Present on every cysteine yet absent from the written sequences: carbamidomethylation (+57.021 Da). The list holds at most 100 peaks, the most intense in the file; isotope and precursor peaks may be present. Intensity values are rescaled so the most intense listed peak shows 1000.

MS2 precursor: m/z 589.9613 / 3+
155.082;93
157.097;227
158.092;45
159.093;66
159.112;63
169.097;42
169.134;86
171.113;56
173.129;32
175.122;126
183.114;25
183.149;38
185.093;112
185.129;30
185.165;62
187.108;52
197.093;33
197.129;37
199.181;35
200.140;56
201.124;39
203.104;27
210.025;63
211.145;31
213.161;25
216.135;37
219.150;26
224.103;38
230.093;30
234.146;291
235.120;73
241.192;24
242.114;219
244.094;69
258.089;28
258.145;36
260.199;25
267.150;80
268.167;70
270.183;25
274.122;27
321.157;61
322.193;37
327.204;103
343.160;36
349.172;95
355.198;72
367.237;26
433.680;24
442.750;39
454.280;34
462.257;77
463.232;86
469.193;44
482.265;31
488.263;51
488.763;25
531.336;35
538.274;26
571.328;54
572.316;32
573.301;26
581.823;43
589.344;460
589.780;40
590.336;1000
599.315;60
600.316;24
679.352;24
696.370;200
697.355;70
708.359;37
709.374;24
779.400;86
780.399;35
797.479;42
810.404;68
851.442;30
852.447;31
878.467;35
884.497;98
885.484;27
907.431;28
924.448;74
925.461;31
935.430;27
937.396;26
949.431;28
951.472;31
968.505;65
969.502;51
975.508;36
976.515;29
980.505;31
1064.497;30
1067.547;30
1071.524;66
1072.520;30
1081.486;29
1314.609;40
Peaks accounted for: y2+ (234.146), y3+ (349.172), y4+ (462.257), y5+ (599.315), y6+ (696.370), y7+ (810.404), y8+ (924.448), y9+ (1071.524), y11+ (1314.609), b2+ (185.093), b3+ (242.114), b4+ (355.198), b7+ (697.355), y2-H2O+ (216.135), y8-NH3+ (907.431), b3-H2O+ (224.103), a2+ (157.097), a4+ (327.204), int. PGL (268.167), int. GLV (270.183), int. VDQ (343.160), int. PGLV (367.237), int. PHID (463.232), int. PGLVD (482.265), y5+ 13C (600.316), y9+ 13C (1072.520)
Best hit: SPGLVDQFNNPHIDSK
Posterior probability: 99%
Also possible: -
Mass error: +1.9 ppm
Bond coverage: 12 of 15
Taxon: Bombyx mori
Precursor neutral mass: 1766.862 Da
Residues the ladder does not order: S1-P2, D6-Q7, S15-K16

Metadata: Species of origin: Bombyx mori. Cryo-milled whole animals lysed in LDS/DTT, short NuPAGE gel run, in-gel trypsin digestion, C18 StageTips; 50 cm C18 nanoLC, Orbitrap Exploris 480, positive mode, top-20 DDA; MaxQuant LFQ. Sample details: material: whole animal; time: pupa, day 3 post-pupation; stage: pupa. For digestion, trypsin was used. Fragmentation: HCD; instrument: Orbitrap Exploris 480.